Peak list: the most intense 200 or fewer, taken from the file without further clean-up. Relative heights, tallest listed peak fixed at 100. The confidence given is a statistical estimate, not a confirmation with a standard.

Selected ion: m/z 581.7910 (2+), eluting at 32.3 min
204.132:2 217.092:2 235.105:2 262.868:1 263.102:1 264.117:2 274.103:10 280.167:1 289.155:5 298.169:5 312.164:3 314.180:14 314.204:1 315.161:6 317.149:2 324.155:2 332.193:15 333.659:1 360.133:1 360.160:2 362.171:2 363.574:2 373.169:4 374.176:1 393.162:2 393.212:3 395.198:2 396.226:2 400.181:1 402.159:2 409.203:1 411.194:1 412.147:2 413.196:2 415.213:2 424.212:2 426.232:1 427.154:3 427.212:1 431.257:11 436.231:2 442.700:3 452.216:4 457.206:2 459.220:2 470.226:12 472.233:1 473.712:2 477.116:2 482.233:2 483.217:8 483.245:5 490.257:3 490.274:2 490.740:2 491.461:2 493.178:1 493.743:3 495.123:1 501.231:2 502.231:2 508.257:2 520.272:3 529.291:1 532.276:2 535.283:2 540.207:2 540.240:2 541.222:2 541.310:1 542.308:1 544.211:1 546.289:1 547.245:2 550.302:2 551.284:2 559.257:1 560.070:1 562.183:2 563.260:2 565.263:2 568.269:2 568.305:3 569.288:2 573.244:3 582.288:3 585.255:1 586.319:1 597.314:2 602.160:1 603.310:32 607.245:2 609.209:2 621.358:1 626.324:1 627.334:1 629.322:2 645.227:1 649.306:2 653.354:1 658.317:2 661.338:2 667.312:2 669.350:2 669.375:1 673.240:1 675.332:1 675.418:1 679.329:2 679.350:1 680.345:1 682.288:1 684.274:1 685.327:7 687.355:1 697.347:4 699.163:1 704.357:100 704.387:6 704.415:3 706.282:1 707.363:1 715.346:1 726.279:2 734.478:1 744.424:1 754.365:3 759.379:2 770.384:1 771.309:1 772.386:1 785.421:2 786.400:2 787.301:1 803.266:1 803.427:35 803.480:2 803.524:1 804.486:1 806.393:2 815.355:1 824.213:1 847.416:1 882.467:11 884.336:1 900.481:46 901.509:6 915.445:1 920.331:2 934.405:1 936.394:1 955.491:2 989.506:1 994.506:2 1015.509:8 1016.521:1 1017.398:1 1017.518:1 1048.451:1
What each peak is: {"704.357": "y7", "900.481": "y9", "803.427": "y8", "603.310": "y6", "332.193": "y3", "314.180": "y3-H2O", "470.226": "PVTGD internal", "431.257": "y4", "882.467": "y9-H2O", "274.103": "TGD internal", "1015.509": "y10", "373.169": "VTGD internal", "393.212": "y8-H2O^2+", "786.400": "y8-NH3", "508.257": "y10^2+", "785.421": "y8-H2O", "204.132": "y2", "235.105": "a2", "459.220": "b4", "360.160": "b3", "546.289": "y5", "263.102": "b2", "1017.518": "y10 iso2", "374.176": "VTGD internal iso1", "1016.521": "y10 iso1", "400.181": "GDVQ internal"}
Possible peptides:
- FDPVTGDVQGK [very high]
Precursor mass error: +0.7 ppm
Explained intensity: 56%
Bonds covered: 9 of 10
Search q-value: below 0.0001
Neutral mass: 1161.567 Da

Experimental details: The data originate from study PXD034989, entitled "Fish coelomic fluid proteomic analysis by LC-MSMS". The study characterises the proteome of rainbow trout coelomic fluid and looks for proteins that explain why salmonid eggs stay viable after ovulation. Coelomic fluid from three salmonid species was compared with ovarian fluid from non-salmonid fishes. Rainbow trout coelomic fluid was also fractionated by gel filtration and anion exchange, and the fractions that preserved egg viability were analysed. For digestion, trypsin was used. For these measurements the instrument was timsTOF Pro.